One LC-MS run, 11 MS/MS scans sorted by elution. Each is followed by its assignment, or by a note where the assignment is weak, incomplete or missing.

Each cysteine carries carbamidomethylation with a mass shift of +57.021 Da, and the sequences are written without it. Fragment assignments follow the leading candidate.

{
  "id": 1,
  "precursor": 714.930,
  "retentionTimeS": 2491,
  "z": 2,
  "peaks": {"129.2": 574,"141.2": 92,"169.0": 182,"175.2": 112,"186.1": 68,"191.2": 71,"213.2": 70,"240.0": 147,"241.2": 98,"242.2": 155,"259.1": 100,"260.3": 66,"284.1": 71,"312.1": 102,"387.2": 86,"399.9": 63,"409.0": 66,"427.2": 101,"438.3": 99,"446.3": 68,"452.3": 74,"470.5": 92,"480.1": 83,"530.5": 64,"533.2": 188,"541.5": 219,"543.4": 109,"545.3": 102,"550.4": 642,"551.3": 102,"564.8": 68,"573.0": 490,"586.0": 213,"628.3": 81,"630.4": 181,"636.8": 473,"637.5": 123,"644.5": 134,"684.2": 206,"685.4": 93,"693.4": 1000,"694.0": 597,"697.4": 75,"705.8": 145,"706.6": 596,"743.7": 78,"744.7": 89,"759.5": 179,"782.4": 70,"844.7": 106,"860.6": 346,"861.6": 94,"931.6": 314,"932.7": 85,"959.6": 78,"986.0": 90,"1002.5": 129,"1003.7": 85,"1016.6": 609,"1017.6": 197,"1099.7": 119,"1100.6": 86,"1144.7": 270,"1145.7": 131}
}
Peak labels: 175.2 -> y1 +R, 446.3 -> y4 +LTG, 545.3 -> y5 +V, 644.5 -> y6 +V, 743.7 -> y7 +V, 844.7 -> y8 +T, 959.6 -> y9 +D, 1016.6 -> y10 +G, 1144.7 -> y11 +K, 573.0 -> y11++, 636.8 -> y12++ +K, 470.5 -> b4, 452.3 -> b4-H2O, 129.2 -> a1, 705.8 -> precursor-H2O++, 1017.6 -> y10 isotope, 1145.7 -> y11 isotope
Interpretation: [Carbamyl]-IKKGDTVVVLTGR (likely, 80%); alternatively anything else (long shot, 20%)

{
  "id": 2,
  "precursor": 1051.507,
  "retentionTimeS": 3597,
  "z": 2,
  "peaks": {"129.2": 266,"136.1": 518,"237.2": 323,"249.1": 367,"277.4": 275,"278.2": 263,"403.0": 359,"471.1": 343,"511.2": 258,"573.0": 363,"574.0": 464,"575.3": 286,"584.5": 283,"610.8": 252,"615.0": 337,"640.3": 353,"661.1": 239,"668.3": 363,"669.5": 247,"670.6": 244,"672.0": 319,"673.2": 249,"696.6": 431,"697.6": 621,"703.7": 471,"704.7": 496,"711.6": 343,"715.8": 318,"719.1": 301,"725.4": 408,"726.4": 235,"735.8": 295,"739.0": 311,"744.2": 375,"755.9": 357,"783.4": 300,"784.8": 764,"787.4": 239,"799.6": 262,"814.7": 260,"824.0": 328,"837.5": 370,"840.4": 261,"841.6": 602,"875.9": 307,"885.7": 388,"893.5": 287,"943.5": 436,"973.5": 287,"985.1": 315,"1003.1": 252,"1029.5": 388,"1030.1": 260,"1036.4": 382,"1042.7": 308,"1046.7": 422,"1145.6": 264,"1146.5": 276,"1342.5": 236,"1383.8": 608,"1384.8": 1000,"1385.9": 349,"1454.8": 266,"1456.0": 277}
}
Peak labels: 668.3 -> y5, 725.4 -> y6 +G, 840.4 -> y7 +D, 1454.8 -> y12, 129.2 -> a2, 136.1 -> immonium Y, 726.4 -> y6 isotope
Interpretation: GVTYLLNDQEKDGSWYGR with an M+1 precursor (toss-up, 40%); alternatively anything else (toss-up, 60%)

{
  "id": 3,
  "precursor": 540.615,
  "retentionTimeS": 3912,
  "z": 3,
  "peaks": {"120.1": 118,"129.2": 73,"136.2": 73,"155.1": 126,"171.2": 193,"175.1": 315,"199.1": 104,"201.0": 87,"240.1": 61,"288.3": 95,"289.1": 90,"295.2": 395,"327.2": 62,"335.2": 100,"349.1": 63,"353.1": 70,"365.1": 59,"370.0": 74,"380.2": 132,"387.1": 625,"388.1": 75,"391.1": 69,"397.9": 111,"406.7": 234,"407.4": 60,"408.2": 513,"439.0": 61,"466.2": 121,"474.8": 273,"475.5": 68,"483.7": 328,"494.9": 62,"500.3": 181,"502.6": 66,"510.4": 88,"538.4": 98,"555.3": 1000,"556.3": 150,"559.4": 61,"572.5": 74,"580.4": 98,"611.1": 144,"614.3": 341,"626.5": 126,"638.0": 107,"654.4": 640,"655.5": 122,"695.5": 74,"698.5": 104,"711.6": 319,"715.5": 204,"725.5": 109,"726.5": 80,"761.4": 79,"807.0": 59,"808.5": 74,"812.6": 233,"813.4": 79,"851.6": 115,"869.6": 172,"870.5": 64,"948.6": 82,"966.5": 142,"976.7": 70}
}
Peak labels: 175.1 -> y1 +R, 387.1 -> y3 +PD, 500.3 -> y4 +I, 614.3 -> y5 +N, 715.5 -> y6 +T, 812.6 -> y7 +P, 406.7 -> y7++, 869.6 -> y8 +G, 966.5 -> y9 +P, 483.7 -> y9++, 295.2 -> b2 +[Carbamyl]-NH, 408.2 -> b3 +L, 555.3 -> b4 +F, 654.4 -> b5 +V, 808.5 -> b7 +PG, 397.9 -> y7-H2O++, 474.8 -> y9-H2O++, 391.1 -> b3-NH3, 538.4 -> b4-NH3, 494.9 -> b9-H2O++, 380.2 -> a3, 120.1 -> immonium F, 388.1 -> y3 isotope, 556.3 -> b4 isotope, 655.5 -> b5 isotope, 813.4 -> y7 isotope, 870.5 -> y8 isotope
Interpretation: [Carbamyl]-NHLFVPGPTNIPDR (very likely, 85%); alternatively anything else (long shot, 15%)
Calculated mass: 1618.8216 Da

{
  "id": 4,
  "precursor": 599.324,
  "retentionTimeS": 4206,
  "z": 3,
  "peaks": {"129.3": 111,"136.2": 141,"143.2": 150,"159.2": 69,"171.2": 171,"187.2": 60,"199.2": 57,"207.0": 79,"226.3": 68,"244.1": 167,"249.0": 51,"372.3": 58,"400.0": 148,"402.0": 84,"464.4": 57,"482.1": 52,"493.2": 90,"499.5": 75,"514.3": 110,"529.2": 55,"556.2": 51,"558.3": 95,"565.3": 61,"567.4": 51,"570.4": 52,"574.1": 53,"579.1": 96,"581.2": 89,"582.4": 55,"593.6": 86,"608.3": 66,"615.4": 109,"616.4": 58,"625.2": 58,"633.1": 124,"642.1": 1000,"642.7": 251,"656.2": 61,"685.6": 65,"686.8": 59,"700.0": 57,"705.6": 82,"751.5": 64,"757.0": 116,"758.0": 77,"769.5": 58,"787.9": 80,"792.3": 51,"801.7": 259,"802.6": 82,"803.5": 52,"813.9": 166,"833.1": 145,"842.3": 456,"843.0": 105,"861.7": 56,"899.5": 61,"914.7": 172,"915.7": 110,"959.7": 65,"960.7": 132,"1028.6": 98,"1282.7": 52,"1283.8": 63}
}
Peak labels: 244.1 -> y2 +PK, 372.3 -> y3 +K, 615.4 -> y5 +QD, 801.7 -> y6 +W, 914.7 -> y7 +L, 1282.7 -> y11, 642.1 -> y11++, 757.0 -> y13++ +DD, 813.9 -> y14++ +L, 842.3 -> y15++ +G, 171.2 -> b2 +LG, 769.5 -> b8, 129.3 -> y1-H2O, 226.3 -> y2-H2O, 633.1 -> y11-H2O++, 833.1 -> y15-H2O++, 143.2 -> a2, 514.3 -> b5 or y8++, 159.2 -> immonium W, 616.4 -> y5 isotope, 802.6 -> y6 isotope, 915.7 -> y7 isotope
Interpretation: LGLDDPGTILWQDKPK (near certain, 99%)
Calculated mass: 1794.9516 Da

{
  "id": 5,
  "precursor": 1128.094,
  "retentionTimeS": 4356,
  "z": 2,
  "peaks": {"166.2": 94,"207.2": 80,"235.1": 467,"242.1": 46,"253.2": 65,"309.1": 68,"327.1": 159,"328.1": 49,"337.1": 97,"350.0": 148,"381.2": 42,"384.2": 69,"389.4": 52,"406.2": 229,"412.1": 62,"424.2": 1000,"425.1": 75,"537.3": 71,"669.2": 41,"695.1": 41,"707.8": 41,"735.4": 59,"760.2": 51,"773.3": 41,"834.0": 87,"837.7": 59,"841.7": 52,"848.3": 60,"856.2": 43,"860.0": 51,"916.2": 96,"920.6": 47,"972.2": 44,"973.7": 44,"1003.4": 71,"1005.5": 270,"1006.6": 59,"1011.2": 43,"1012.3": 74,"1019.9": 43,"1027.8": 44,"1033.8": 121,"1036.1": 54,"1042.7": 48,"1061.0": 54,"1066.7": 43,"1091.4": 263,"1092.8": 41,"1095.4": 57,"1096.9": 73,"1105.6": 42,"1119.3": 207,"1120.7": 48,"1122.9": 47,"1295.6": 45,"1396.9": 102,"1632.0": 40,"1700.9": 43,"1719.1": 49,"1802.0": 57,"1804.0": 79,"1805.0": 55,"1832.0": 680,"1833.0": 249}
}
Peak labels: 327.1 -> y3 +HNG, 424.2 -> y4 +P, 537.3 -> y5 +I, 1095.4 -> y10, 1295.6 -> y12 +SI, 1396.9 -> y13 +T, 972.2 -> y19++, 1036.1 -> y20++ +Q, 1092.8 -> y21++ +L, 384.2 -> b4, 1632.0 -> b16, 1832.0 -> b18 +SI, 1033.8 -> b20++ +PH, 309.1 -> y3-H2O, 406.2 -> y4-H2O, 1700.9 -> b17-H2O, 1804.0 -> a18, 1119.3 -> precursor-H2O++, 425.1 -> y4 isotope, 1833.0 -> b18 isotope
Interpretation: ALQAAGFTVTSIRDVTSIPHNG (near certain, 99%)
Calculated mass: 2254.1706 Da

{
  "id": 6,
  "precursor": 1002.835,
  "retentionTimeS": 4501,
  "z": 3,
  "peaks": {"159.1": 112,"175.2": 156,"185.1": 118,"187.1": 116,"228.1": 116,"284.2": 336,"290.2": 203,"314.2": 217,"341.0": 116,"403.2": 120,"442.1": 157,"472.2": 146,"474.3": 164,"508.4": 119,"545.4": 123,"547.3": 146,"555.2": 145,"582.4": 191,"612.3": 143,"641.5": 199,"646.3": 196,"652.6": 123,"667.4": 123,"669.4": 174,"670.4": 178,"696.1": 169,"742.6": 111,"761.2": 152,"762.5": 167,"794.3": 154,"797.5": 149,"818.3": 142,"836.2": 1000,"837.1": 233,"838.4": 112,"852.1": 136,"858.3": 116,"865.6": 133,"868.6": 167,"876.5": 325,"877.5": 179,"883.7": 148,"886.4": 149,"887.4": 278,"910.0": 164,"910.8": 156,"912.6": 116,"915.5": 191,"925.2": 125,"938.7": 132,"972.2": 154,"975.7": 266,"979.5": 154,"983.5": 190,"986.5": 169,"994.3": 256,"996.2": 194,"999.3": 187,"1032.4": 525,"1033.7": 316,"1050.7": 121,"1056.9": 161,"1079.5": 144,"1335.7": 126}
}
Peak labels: 175.2 -> y1 +R, 290.2 -> y2 +D, 403.2 -> y3 +I, 474.3 -> y4 +A, 545.4 -> y5 +A, 646.3 -> y6 +T, 876.5 -> y8 +DD, 975.7 -> y9 +V, 1032.4 -> y10 +G, 836.2 -> y18++, 886.4 -> y19++ +T, 228.1 -> b3 +GGL, 669.4 -> b7, 979.5 -> b11, 1335.7 -> b15, 838.4 -> b19++, 877.5 -> y8 isotope
Interpretation: GGLPSEQPAAAIAATPGEGGAGLGVDDTAAIDR with an M+1 precursor (near certain, 99%)
Calculated mass: 3004.4738 Da

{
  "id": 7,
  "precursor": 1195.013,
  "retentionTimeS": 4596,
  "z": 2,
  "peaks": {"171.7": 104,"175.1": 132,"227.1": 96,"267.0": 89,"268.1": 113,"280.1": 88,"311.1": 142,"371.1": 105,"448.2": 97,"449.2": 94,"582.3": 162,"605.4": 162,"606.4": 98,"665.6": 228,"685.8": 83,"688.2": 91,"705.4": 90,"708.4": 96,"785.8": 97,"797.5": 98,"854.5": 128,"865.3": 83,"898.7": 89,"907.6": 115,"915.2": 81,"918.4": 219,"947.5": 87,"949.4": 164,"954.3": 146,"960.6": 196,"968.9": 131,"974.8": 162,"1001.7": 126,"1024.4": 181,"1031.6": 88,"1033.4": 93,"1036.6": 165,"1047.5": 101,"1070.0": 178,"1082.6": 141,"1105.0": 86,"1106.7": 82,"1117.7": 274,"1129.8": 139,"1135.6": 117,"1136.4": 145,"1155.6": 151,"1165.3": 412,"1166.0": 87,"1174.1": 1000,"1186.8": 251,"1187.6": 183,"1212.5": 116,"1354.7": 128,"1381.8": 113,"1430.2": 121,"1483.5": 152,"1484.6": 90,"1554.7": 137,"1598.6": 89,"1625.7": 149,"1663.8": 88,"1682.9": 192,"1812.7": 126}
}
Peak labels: 175.1 -> y1 +R, 949.4 -> y7, 1135.6 -> y8 +W, 1381.8 -> y10 +MD, 708.4 -> b6, 907.6 -> b9 +GAA, 1186.8 -> precursor-NH3++
Interpretation: [Carbamyl]-IGEVHEGAATMDWMEQEQER (long shot, 25%); alternatively anything else (likely, 75%)

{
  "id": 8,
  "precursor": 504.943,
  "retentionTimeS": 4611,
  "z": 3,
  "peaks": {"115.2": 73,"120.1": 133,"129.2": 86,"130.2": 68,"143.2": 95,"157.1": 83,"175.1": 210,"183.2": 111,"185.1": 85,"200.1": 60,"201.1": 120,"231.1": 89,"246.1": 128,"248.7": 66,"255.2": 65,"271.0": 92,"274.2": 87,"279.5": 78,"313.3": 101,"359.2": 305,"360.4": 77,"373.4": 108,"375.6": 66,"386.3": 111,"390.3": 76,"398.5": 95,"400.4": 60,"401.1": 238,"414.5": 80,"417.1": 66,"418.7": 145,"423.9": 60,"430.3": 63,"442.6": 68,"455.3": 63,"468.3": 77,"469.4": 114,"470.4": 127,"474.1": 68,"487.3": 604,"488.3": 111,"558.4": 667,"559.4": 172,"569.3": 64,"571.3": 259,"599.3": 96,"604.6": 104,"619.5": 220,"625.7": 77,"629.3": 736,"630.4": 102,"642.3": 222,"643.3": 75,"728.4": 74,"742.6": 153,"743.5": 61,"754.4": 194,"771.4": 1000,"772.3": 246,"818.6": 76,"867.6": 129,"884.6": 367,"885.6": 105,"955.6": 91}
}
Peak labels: 175.1 -> y1 +R, 246.1 -> y2 +A, 359.2 -> y3 +L, 487.3 -> y4 +Q, 558.4 -> y5 +A, 629.3 -> y6 +A, 742.6 -> y7 +L, 313.3 -> b2 +[Carbamyl]-LR, 571.3 -> b4 +EE, 642.3 -> b5 +A, 771.4 -> b6 +E, 386.3 -> b6++, 884.6 -> b7 +L, 955.6 -> b8 +A, 754.4 -> b6-NH3, 129.2 -> a1, 157.1 -> b1 or y1-H2O, 488.3 -> y4 isotope, 559.4 -> y5 isotope, 630.4 -> y6 isotope, 643.3 -> b5 isotope, 743.5 -> y7 isotope, 772.3 -> b6 isotope, 885.6 -> b7 isotope
Interpretation: [Carbamyl]-LREEAELAAQLAR (likely, 80%); alternatively anything else (long shot, 20%)

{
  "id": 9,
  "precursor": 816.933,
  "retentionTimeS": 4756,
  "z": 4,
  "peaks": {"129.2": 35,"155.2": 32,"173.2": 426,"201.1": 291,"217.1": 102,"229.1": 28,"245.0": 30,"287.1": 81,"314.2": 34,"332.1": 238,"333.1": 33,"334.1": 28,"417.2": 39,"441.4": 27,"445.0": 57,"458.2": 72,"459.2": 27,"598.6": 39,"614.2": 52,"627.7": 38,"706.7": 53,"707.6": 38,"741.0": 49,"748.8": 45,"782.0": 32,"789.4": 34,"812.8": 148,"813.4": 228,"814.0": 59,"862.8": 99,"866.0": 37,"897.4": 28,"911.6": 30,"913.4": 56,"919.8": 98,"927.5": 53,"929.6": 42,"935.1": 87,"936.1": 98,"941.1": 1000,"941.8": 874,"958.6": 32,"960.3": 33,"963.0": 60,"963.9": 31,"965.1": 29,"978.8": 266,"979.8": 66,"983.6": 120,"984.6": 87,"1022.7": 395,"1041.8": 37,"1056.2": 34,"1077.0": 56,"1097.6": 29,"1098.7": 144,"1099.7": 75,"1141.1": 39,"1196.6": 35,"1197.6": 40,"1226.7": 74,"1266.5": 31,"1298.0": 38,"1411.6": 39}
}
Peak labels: 458.2 -> y4, 813.4 -> y7 +EII, 983.6 -> y9 +GL, 1098.7 -> y10 +N[Deamidated], 862.8 -> y16++, 941.1 -> y26+++, 978.8 -> y27+++ +I, 1022.7 -> y28+++ +M, 201.1 -> b2 +TV, 332.1 -> b3 +M, 445.0 -> b4 +I, 314.2 -> b3-H2O, 897.4 -> b8-NH3, 173.2 -> a2, 459.2 -> y4 isotope, 984.6 -> y9 isotope, 1099.7 -> y10 isotope
Interpretation: TVMIPEENAKDIAEVPDSVKN[Deamidated]GLEIIPVSR (likely, 70%); alternatively anything else (long shot, 30%)

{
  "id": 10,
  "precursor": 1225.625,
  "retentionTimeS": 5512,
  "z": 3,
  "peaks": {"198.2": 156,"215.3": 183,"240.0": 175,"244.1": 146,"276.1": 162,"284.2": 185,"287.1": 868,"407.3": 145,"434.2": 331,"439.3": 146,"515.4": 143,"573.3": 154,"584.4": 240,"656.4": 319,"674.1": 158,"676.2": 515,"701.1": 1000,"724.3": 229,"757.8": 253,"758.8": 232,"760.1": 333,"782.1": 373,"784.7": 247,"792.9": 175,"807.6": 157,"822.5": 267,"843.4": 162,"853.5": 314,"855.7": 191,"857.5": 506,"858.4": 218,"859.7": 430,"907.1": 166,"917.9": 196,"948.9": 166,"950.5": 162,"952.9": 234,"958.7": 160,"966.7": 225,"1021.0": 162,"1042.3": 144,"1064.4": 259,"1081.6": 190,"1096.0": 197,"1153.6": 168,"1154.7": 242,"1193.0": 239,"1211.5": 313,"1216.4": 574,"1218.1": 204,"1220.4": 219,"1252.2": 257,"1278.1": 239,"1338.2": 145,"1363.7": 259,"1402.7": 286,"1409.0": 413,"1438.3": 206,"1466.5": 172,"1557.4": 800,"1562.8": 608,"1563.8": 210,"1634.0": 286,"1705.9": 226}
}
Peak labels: 676.2 -> y6, 1562.8 -> y15, 782.1 -> y15++, 1634.0 -> y16 +A, 1409.0 -> y30++, 1557.4 -> y33++ +PAE, 287.1 -> b3 +[Carbamyl]-TAA, 434.2 -> b4 +F, 701.1 -> b15++, 757.8 -> b16++ +I, 857.5 -> b18++ +EA, 907.1 -> b19++ +V, 198.2 -> b2-H2O, 950.5 -> b20++ or y8-NH3, 1081.6 -> y22++ or y34+++, 1153.6 -> b12-H2O or b36+++, 1563.8 -> y15 isotope
Interpretation: [Carbamyl]-TAAFKPAEPGSASAAIEAVSAAAPDALGAAYKSEEIAK (long shot, 35%); alternatively anything else (likely, 65%)

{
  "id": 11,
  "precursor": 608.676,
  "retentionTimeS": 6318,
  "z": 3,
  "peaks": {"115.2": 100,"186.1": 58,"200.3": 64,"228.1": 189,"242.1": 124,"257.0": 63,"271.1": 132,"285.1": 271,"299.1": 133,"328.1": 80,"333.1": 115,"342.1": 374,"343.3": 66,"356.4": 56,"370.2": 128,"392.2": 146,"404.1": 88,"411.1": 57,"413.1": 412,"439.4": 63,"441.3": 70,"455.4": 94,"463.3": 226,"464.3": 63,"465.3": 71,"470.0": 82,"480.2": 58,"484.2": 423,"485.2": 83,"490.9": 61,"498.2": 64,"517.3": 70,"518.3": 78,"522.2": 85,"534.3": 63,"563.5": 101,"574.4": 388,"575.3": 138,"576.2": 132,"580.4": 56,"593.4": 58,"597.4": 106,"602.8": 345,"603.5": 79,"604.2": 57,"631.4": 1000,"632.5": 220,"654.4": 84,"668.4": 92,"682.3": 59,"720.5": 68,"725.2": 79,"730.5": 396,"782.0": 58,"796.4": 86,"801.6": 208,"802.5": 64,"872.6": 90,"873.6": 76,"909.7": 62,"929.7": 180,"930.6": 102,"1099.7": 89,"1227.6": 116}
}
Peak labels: 333.1 -> y3 +TGR, 404.1 -> y4 +A, 517.3 -> y5 +L, 574.4 -> y6 +G, 631.4 -> y7 +G, 730.5 -> y8 +V, 801.6 -> y9 +A, 872.6 -> y10 +A, 929.7 -> y11 +G, 465.3 -> y11++, 522.2 -> y12++ +L, 1099.7 -> y13 +G, 1227.6 -> y15 +GA, 115.2 -> b1 +[Carbamyl]-A, 228.1 -> b2 +L, 285.1 -> b3 +G, 342.1 -> b4 +G, 413.1 -> b5 +A, 484.2 -> b6 +A, 439.4 -> b11-H2O++, 257.0 -> a3, 597.4 -> b7 or b15++, 654.4 -> b17++ or b8, 602.8 -> precursor-H2O+++, 485.2 -> b6 isotope, 575.3 -> y6 isotope, 632.5 -> y7 isotope, 802.5 -> y9 isotope, 930.6 -> y11 isotope
Interpretation: [Carbamyl]-ALGGAALGAGLGAAVGGLATGR (very likely, 90%)
Calculated mass: 1823.0013 Da

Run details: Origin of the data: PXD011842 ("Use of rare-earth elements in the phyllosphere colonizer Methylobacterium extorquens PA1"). The sample comes from Methylorubrum extorquens PA1. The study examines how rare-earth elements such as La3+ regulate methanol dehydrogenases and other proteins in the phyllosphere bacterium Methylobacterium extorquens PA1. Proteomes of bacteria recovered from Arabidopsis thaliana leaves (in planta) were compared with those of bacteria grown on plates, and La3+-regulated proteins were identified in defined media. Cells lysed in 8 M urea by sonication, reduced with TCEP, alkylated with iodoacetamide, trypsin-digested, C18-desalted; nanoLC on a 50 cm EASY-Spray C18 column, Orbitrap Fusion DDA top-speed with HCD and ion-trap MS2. The sample: strain: PA1; material: bacterial cells. The enzyme used for digestion was trypsin. Acquisition details: instrument Orbitrap Fusion, fragmentation HCD. Low-resolution MS/MS; allow 0.5 m/z on fragment masses.